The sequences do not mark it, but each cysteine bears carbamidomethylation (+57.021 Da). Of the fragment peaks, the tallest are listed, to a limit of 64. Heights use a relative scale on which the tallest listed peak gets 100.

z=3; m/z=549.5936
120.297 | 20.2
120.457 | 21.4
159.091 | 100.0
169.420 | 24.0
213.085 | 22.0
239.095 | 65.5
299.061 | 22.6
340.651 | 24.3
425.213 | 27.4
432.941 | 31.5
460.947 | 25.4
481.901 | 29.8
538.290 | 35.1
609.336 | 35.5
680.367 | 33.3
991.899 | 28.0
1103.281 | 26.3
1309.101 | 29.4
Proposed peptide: NM(+15.99)DFGSLWAALSYR [probable, 90%]
Calculated mass: 1645.7559 Da; Bonds covered: 4 of 13; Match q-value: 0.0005; Protein match: Type IX secretion system membrane protein, PorP/SprF family (SAMN05444388_101236, A0A1M5G4C5); Location: 239-252; Observed mass: 1645.759 Da; Order not fixed by the main ion series: N1-W8, S12-R14
Peaks accounted for:
159.091 W immonium
609.336 y5
538.290 y4
680.367 y6
425.213 y3

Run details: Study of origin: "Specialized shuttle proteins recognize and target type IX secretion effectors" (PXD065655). The biological source of the sample is Flavobacterium johnsoniae. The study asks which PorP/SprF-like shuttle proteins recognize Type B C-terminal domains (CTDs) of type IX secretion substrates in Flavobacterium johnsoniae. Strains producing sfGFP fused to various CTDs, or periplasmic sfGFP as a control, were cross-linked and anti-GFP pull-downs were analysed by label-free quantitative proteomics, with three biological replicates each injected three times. Sample conditions: strain: CJ1827 (streptomycin-resistant derivative of ATCC 17061); material: cell lysate; medium: Casitone Yeast Extract (CYE); extract: anti-GFP co-immunoprecipitation after DSSO cross-linking. Proteins were cut into peptides with trypsin. Mass spectrometer used: Q Exactive Plus. Fragments with a clear isotope pattern were recalculated as singly charged ions.